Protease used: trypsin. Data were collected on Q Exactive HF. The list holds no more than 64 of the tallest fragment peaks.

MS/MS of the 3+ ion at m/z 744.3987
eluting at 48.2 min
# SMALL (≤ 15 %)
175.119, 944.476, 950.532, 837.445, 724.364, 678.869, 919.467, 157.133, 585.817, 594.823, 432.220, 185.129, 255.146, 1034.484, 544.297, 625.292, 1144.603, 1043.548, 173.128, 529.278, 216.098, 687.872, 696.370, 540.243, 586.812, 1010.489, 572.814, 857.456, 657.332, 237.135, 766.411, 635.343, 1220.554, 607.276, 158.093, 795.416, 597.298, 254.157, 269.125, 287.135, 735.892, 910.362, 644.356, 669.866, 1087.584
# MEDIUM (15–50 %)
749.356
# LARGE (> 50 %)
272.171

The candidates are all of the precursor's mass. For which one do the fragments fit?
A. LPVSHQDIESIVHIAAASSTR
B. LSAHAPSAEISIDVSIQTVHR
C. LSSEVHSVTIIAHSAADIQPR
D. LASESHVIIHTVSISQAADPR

Answer: D, LASESHVIIHTVSISQAADPR. How many b and y ions match? 1 for A, 2 for B, 4 for C and 18 for D.

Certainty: 99%
Ion assignments:
a2	157.13
y1-NH3	158.09
y1	175.12
b2	185.13
int SQ	216.10
int HV	237.14
y2-NH3	255.15
int SQA-H2O	269.13
y2	272.17
int SQA	287.14
y5	529.28
b10 2+	544.30
b11-H2O 2+	585.82
b11 2+	594.82
a6	597.30
b6	625.29
b12 2+	644.36
y6	657.33
b13-H2O 2+	678.87
b13 2+	687.87
a7	696.37
b7	724.36
b8	837.45
y8	857.46
y9	944.48
b9	950.53
y10	1043.55
b10	1087.58
y11	1144.60